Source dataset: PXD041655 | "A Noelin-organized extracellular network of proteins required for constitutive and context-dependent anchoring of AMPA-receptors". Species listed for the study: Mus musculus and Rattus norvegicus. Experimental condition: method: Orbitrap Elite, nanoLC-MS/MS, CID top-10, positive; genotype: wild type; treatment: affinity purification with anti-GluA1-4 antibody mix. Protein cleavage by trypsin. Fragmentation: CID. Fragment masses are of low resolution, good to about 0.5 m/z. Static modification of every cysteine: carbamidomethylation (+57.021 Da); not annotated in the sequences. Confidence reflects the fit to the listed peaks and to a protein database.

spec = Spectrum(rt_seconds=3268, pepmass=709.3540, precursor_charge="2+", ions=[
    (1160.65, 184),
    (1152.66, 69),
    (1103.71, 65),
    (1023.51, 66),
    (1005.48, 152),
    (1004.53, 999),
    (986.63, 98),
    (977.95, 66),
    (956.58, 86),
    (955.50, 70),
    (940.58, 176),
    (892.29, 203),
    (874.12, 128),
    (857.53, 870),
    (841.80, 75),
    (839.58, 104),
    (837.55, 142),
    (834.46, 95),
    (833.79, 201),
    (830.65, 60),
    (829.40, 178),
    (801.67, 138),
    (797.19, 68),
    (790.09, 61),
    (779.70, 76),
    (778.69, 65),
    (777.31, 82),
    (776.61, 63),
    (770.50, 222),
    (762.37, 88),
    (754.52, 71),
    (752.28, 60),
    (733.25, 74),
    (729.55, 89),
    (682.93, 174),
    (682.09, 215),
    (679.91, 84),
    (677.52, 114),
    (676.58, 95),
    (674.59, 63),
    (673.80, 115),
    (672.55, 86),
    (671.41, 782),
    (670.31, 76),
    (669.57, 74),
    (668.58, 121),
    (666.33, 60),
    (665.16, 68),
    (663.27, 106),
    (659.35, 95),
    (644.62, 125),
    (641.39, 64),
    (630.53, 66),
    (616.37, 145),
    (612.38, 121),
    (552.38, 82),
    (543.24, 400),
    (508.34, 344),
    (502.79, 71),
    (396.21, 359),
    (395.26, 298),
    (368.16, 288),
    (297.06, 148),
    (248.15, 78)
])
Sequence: EGAGVM[+15.9949]SVYLFTK (99%)
Elemental formula: C64H100N14O20S; Calculated monoisotopic mass: 1416.6959 Da; Precursor mass error: -1.7 ppm; Bond coverage: 10 of 12; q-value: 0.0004; Neutral mass: 1416.693 Da
Fragment assignments: 248.15 (y2), 297.06 (b4-H2O), 395.26 (y3), 396.21 (b5-H2O), 502.79 (y8++), 508.34 (y4), 543.24 (b6-H2O), 552.38 (y9++), 616.37 (y11++), 671.41 (y5), 672.55 (y5 M+1), 770.50 (y6), 857.53 (y7), 1004.53 (y8), 1023.51 (b10), 1103.71 (y9), 1152.66 (b11-H2O), 1160.65 (y10)